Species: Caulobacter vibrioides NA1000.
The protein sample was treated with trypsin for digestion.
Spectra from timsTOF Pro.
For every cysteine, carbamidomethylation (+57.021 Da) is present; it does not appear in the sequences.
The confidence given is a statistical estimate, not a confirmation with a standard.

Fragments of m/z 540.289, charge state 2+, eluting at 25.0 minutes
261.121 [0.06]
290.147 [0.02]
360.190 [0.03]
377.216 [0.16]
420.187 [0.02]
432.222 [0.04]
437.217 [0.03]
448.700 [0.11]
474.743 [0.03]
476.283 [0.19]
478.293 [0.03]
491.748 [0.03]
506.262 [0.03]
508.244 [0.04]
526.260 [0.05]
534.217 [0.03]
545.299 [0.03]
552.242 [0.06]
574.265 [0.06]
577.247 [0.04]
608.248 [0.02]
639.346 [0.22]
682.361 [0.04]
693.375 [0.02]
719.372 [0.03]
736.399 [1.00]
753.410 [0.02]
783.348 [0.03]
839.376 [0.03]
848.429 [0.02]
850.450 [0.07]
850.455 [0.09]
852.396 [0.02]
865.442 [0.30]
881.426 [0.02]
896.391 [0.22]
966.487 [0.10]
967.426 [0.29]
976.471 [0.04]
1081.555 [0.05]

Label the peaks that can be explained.
* 261.121 = int PY
* 360.190 = y3-NH3
* 377.216 = y3
* 474.743 = y8-H2O^2
* 476.283 = y4
* 639.346 = y5
* 719.372 = y6-NH3
* 736.399 = y6
* 865.442 = y7
* 966.487 = y8

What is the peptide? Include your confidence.
LTEPYVTTR (0.99)

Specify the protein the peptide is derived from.
histidine kinase (ntrY, A0A0H3C8W0), residues 682 to 690.